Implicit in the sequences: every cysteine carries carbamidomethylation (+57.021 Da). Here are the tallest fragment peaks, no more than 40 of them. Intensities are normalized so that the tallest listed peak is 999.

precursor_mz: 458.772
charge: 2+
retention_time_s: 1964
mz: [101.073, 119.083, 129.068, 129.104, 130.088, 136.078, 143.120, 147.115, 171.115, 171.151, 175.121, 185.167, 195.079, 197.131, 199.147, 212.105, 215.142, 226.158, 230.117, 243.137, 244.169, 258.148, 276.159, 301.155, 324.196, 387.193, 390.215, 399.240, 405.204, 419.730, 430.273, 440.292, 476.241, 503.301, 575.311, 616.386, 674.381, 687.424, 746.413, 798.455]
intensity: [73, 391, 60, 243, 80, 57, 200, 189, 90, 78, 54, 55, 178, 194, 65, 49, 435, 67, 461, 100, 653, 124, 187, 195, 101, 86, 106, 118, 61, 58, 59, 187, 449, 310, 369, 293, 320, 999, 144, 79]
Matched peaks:
175.121	y1
390.215	y3
503.301	y4
616.386	y5
687.424	y6
230.117	b2
301.155	b3
798.455	y7-NH3
399.240	y7-H2O 2+
212.105	b2-H2O
101.073	imm. Q
Likeliest peptide: TQAILNTR (99%)
Calculated monoisotopic mass: 915.5138 Da; Share of listed intensity explained: 34%; From protein: LTA synthase family protein (RAK27_01145, A0AAW9K4K4); Residues: 7-14; Measured neutral mass: 915.529 Da

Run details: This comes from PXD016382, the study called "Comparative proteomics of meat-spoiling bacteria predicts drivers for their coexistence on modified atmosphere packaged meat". The sample: material: bacterial cells; medium: meat simulation medium; time: exponential growth phase. Peptides were produced with trypsin as the protease. Fragmentation by HCD; spectra measured on Q Exactive HF-X.